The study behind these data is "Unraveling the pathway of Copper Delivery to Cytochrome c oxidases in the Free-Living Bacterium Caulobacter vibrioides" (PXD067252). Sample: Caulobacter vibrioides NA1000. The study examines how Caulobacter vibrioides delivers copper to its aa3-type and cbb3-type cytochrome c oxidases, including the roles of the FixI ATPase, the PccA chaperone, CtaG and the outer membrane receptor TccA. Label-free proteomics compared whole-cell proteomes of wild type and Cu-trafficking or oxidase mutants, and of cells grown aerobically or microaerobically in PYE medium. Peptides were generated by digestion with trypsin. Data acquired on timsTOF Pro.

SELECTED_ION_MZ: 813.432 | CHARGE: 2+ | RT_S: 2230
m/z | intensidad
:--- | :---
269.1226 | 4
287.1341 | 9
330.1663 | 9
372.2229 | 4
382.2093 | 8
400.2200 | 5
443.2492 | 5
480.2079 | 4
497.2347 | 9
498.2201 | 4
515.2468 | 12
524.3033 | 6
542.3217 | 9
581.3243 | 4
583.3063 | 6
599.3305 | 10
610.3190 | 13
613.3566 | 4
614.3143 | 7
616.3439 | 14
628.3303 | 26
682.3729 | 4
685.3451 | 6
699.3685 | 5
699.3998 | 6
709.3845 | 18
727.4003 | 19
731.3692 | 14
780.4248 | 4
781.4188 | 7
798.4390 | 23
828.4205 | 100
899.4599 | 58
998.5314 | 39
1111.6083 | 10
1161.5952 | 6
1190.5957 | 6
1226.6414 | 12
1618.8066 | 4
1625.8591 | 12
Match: GQTLDIVAPN[Deamidated]GLEAAR (low, 50%); else GQTLDLVAPN[Deamidated]GLEAAR (low, 50%)
Interpreted peaks for the first candidate: 828.4205 (y8), 899.4599 (y9), 998.5314 (y10), 628.3303 (b6), 798.4390 (b8), 727.4003 (b7), 709.3845 (b7-H2O), 731.3692 (y7), 616.3439 (y6), 610.3190 (b6-H2O), 515.2468 (b5), 1226.6414 (y12), 1625.8591 (parent), 1111.6083 (y11), 287.1341 (b3), 497.2347 (b5-H2O), 330.1663 (internal TLD), 382.2093 (b4-H2O), 781.4188 (b8-NH3), 699.3998 (a7), 443.2492 (internal TLDI), 400.2200 (b4), 269.1226 (b3-H2O), 780.4248 (b8-H2O), 498.2201 (b5-NH3), 372.2229 (a4)